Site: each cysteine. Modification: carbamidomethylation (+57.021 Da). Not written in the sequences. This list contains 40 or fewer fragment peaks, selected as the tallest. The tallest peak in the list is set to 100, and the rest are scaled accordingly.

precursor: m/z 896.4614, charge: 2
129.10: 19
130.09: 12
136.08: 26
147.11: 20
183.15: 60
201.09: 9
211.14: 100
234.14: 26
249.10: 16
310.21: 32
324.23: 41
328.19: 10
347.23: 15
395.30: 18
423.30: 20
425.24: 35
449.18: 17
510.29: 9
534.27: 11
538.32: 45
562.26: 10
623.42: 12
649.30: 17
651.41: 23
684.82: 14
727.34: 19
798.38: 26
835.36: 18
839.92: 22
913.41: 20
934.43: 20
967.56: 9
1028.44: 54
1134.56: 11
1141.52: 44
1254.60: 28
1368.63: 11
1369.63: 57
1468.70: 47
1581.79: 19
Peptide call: LPIVDLLDDAGCYLSK
Match confidence: 99%
Modified residues: only the fixed ones; Molecular formula: C80H130N18O26S; Explained intensity: 83%; Bonds covered: 13 of 15; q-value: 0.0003; Protein match: isoleucine--tRNA ligase (PSYICH_LOCUS12270, A0A9P0GEB1); Position in protein: 372-387; Taxon: Psylliodes chrysocephalus
Explained peaks: 129.10 -> y1-H2O; 130.09 -> y1-NH3; 136.08 -> immonium Y; 147.11 -> y1; 183.15 -> a2; 211.14 -> b2; 234.14 -> y2; 310.21 -> int(PIV); 324.23 -> b3; 328.19 -> int(IVD); 347.23 -> y3; 395.30 -> a4; 423.30 -> b4; 425.24 -> int(PIVD); 538.32 -> b5; 562.26 -> y10-H2O 2+; 651.41 -> b6; 727.34 -> y6; 798.38 -> y7; 839.92 -> y15 2+; 913.41 -> y8; 1028.44 -> y9; 1141.52 -> y10; 1254.60 -> y11; 1369.63 -> y12; 1468.70 -> y13; 1581.79 -> y14

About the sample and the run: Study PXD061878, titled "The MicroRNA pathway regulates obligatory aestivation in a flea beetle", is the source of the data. The analysed material came from Psylliodes chrysocephalus. Peptides were generated by digestion with trypsin. Fragmentation by HCD; spectra measured on Q Exactive.